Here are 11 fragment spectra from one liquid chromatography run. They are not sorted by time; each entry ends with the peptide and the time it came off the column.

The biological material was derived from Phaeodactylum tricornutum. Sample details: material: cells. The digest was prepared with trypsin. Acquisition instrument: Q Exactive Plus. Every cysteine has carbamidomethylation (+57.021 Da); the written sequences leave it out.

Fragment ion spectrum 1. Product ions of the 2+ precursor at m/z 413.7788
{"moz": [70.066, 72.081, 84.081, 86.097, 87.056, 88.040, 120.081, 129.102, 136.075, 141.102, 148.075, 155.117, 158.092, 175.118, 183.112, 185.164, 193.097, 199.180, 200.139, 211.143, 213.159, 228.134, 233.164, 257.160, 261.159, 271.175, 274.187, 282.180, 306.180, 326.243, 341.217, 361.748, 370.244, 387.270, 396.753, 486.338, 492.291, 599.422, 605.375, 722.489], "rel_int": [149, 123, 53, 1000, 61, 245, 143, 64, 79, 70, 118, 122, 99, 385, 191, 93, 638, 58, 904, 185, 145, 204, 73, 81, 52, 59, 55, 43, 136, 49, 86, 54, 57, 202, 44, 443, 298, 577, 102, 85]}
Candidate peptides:
#1 NLLVLVR	0.99
Peak labels: 175.118 is y1, 274.187 is y2, 387.270 is y3, 486.338 is y4, 599.422 is y5, 228.134 is b2, 341.217 is b3, 158.092 is y1-NH3, 257.160 is y2-NH3, 370.244 is y3-NH3, 87.056 is a1, 200.139 is a2, 185.164 is LV-CO internal, 213.159 is LV internal, 326.243 is LLV internal, 72.081 is Imm-V, 86.097 is Imm-L/I
Recorded at 48.4 min

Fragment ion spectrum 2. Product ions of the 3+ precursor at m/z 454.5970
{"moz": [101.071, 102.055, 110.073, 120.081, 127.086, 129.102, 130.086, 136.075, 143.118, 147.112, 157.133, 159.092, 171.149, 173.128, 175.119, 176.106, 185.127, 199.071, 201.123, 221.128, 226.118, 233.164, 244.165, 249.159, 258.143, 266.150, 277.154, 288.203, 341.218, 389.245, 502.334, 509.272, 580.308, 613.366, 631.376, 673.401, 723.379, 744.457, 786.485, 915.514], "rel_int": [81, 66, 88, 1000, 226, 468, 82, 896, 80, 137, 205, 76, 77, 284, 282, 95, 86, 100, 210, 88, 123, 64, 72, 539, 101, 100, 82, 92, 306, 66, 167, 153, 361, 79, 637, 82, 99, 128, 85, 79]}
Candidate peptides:
#1 FTVVELKQELR	0.99
Peak labels: 175.119 is y1, 288.203 is y2, 673.401 is y5, 786.485 is y6, 221.128 is a2, 101.071 is Imm-Q, 102.055 is Imm-E, 120.081 is Imm-F
Recorded at 42.9 min

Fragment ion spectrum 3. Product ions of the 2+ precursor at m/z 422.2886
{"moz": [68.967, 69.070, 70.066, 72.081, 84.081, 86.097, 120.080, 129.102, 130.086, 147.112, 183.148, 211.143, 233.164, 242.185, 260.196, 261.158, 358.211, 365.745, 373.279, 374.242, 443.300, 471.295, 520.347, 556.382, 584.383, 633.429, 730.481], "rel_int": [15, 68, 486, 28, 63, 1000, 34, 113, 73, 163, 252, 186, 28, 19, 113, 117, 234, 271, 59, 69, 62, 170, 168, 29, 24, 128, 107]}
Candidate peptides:
#1 IPLFLLK	0.99
Peak labels: 147.112 is y1, 260.196 is y2, 373.279 is y3, 520.347 is y4, 633.429 is y5, 730.481 is y6, 365.745 is y6++, 211.143 is b2, 471.295 is b4, 584.383 is b5, 129.102 is y1-H2O, 130.086 is y1-NH3, 242.185 is y2-H2O, 183.148 is a2, 443.300 is a4, 556.382 is a5, 233.164 is LF-CO internal, 261.158 is LF internal, 358.211 is PLF internal, 374.242 is LFL internal, 70.066 is Imm-P, 84.081 is Imm-K-NH3, 86.097 is Imm-L/I, 120.080 is Imm-F
Recorded at 60.9 min

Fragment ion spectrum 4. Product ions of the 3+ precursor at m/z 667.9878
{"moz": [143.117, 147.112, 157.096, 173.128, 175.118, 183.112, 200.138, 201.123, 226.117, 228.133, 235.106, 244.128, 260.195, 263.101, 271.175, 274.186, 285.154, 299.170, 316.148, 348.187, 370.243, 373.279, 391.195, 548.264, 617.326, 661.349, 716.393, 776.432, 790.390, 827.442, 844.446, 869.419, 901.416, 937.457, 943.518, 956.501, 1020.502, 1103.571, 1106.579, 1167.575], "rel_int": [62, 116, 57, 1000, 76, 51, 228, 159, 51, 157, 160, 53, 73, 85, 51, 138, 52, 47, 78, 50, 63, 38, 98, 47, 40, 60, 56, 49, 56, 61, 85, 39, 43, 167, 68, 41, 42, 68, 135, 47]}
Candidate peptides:
#1 SIDFEDKFEDM[+15.9949]GAQLIK	0.99
Peak labels: 147.112 is y1, 260.195 is y2, 373.279 is y3, 776.432 is y7, 1020.502 is y9, 1167.575 is y10, 901.416 is y15++, 201.123 is b2, 316.148 is b3, 956.501 is y9-CH4SO, 1103.571 is y10-CH4SO, 869.419 is y15-CH4SO++, 183.112 is b2-H2O, 173.128 is a2, 235.106 is DF-CO internal, 244.128 is DK internal, 263.101 is DF internal, 391.195 is DKF internal
Recorded at 54.9 min

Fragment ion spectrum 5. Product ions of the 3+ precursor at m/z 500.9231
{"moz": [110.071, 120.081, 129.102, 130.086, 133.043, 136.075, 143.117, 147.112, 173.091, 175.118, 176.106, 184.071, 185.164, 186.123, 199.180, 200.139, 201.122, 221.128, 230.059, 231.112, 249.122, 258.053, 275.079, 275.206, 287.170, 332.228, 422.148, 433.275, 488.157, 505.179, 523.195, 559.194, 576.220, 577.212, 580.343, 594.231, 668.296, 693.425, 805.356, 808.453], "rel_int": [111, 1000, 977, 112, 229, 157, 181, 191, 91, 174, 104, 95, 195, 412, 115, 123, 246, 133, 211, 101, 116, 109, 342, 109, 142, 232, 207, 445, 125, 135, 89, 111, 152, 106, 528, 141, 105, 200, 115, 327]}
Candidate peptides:
#1 CNFTAVDIFTGKK	0.99
Peak labels: 147.112 is y1, 275.206 is y2, 332.228 is y3, 433.275 is y4, 580.343 is y5, 693.425 is y6, 808.453 is y7, 275.079 is b2, 422.148 is b3, 523.195 is b4, 594.231 is b5, 129.102 is y1-H2O, 130.086 is y1-NH3, 258.053 is b2-NH3, 505.179 is b4-H2O, 576.220 is b5-H2O, 133.043 is a1, 173.091 is TA internal, 186.123 is GK internal, 221.128 is FT-CO internal, 231.112 is FT-H2O internal, 249.122 is FT internal, 287.170 is TGK internal, 120.081 is Imm-F
Recorded at 47.0 min

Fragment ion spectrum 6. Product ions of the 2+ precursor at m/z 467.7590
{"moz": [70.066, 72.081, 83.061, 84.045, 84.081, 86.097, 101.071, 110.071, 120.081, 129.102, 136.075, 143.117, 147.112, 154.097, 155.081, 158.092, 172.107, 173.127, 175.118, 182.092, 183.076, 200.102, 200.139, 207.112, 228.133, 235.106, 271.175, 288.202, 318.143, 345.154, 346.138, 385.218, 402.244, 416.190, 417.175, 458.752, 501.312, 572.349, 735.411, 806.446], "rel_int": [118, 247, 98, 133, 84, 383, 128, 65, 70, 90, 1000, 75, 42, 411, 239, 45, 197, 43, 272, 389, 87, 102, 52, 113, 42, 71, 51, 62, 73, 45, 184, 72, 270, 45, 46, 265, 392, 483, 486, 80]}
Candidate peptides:
#1 QAYAVNIR	0.99
Peak labels: 175.118 is y1, 288.202 is y2, 402.244 is y3, 501.312 is y4, 572.349 is y5, 735.411 is y6, 806.446 is y7, 200.102 is b2, 158.092 is y1-NH3, 271.175 is y2-NH3, 385.218 is y3-NH3, 182.092 is b2-H2O, 183.076 is b2-NH3, 345.154 is b3-H2O, 346.138 is b3-NH3, 416.190 is b4-H2O, 417.175 is b4-NH3, 101.071 is a1, 172.107 is a2, 458.752 is prec-H2O++, 200.139 is NI-CO internal, 207.112 is AY-CO internal, 228.133 is NI internal, 235.106 is AY internal, 72.081 is Imm-V, 84.045 is Imm-Q-NH3, 86.097 is Imm-L/I, 136.075 is Imm-Y
Recorded at 26.3 min

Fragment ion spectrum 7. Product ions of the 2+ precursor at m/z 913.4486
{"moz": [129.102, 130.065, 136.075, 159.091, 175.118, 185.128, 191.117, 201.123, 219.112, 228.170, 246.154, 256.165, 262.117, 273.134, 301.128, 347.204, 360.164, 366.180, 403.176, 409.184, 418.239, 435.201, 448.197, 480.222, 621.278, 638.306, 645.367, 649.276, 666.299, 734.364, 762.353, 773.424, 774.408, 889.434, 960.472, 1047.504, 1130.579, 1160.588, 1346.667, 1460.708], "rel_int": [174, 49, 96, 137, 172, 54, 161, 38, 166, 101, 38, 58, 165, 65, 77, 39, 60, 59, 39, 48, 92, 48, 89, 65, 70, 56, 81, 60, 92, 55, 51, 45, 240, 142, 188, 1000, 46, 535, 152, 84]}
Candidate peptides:
#1 AFFNWISADENIATAR	0.99
Peak labels: 175.118 is y1, 246.154 is y2, 347.204 is y3, 418.239 is y4, 645.367 is y6, 774.408 is y7, 889.434 is y8, 960.472 is y9, 1047.504 is y10, 1160.588 is y11, 1346.667 is y12, 1460.708 is y13, 219.112 is b2, 366.180 is b3, 480.222 is b4, 666.299 is b5, 649.276 is b5-NH3, 762.353 is b6-NH3, 191.117 is a2, 638.306 is a5, 185.128 is IA internal, 201.123 is IS internal, 262.117 is FN internal, 273.134 is NW-CO internal, 301.128 is NW internal, 409.184 is FFN internal, 448.197 is FNW internal, 159.091 is Imm-W
Recorded at 70.1 min

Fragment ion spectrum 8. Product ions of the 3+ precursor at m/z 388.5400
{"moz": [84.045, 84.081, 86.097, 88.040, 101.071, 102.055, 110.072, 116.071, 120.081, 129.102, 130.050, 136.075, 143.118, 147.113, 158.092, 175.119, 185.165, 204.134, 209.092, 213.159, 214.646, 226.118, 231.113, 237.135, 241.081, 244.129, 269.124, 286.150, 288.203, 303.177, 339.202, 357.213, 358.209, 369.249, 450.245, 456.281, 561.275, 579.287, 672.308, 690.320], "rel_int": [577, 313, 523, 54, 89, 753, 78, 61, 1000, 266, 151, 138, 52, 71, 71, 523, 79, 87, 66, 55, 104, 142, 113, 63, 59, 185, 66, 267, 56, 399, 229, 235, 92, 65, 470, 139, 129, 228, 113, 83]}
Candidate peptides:
#1 DKLVEEFQR	0.99
Peak labels: 175.119 is y1, 303.177 is y2, 450.245 is y3, 579.287 is y4, 244.129 is b2, 357.213 is b3, 456.281 is b4, 158.092 is y1-NH3, 286.150 is y2-NH3, 561.275 is y4-H2O, 690.320 is y5-H2O, 226.118 is b2-H2O, 339.202 is b3-H2O, 88.040 is a1, 185.165 is LV-CO internal, 213.159 is LV internal, 84.045 is Imm-E-H2O, 84.081 is Imm-K-NH3, 86.097 is Imm-L/I, 101.071 is Imm-Q, 102.055 is Imm-E, 120.081 is Imm-F
Recorded at 28.8 min

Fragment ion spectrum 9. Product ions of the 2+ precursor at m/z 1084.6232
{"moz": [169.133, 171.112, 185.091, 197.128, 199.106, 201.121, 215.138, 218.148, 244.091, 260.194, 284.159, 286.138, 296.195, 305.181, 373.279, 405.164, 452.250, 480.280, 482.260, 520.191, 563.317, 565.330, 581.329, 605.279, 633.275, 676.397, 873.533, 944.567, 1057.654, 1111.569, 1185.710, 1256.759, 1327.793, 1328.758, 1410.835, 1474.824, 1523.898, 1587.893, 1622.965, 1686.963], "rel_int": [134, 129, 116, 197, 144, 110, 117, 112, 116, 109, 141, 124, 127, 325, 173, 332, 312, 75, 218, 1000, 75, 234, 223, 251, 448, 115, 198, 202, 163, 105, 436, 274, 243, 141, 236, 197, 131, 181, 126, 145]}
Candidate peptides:
#1 TPSPVVLM[+15.9949]AAGALAGSAATLLLK	0.99
Peak labels: 260.194 is y2, 373.279 is y3, 873.533 is y9, 944.567 is y10, 1057.654 is y11, 1185.710 is y13, 1256.759 is y14, 1327.793 is y15, 1474.824 is y16, 1587.893 is y17, 1686.963 is y18, 199.106 is b2, 286.138 is b3, 482.260 is b5, 581.329 is b6, 1111.569 is b12, 1523.898 is y17-CH4SO, 1622.965 is y18-CH4SO, 563.317 is b6-H2O, 676.397 is b7-H2O, 171.112 is a2, 169.133 is PV-CO internal, 185.091 is PS internal, 197.128 is PV internal, 215.138 is TL internal, 284.159 is SPV internal, 296.195 is PVV internal, 480.280 is PSPVV internal
Recorded at 90.0 min

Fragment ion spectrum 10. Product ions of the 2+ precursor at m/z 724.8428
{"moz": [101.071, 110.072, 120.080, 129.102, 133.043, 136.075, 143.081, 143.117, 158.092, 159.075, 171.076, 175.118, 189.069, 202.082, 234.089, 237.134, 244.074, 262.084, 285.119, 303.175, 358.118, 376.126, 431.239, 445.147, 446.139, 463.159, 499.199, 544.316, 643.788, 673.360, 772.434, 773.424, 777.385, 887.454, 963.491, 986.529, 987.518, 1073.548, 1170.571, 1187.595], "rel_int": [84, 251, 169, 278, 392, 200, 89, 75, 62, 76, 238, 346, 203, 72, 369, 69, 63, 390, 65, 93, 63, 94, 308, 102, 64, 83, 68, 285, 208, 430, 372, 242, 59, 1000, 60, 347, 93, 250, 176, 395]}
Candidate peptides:
#1 CTNSVDVEIQQR	0.99
Peak labels: 175.118 is y1, 303.175 is y2, 431.239 is y3, 544.316 is y4, 673.360 is y5, 772.434 is y6, 887.454 is y7, 986.529 is y8, 1073.548 is y9, 1187.595 is y10, 262.084 is b2, 376.126 is b3, 463.159 is b4, 158.092 is y1-NH3, 1170.571 is y10-NH3, 244.074 is b2-H2O, 358.118 is b3-H2O, 445.147 is b4-H2O, 133.043 is a1, 234.089 is a2, 202.082 is NS internal, 101.071 is Imm-Q
Recorded at 27.4 min

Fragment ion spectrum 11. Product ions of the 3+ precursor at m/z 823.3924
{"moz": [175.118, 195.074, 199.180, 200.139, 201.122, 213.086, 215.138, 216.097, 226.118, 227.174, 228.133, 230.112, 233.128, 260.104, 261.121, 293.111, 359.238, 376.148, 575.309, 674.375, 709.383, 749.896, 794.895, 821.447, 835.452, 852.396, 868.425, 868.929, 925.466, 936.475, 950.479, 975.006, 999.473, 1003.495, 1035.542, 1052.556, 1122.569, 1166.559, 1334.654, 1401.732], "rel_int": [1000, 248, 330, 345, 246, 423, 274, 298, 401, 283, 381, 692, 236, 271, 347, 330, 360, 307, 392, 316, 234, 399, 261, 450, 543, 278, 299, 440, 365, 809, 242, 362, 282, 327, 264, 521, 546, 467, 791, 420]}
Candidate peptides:
#1 IPHDFQNFM[+15.9949]EASVDFVTDIAR	0.99
Peak labels: 175.118 is y1, 359.238 is y3, 575.309 is y5, 674.375 is y6, 821.447 is y7, 936.475 is y8, 1035.542 is y9, 1122.569 is y10, 852.396 is b7, 999.473 is b8
Recorded at 72.2 min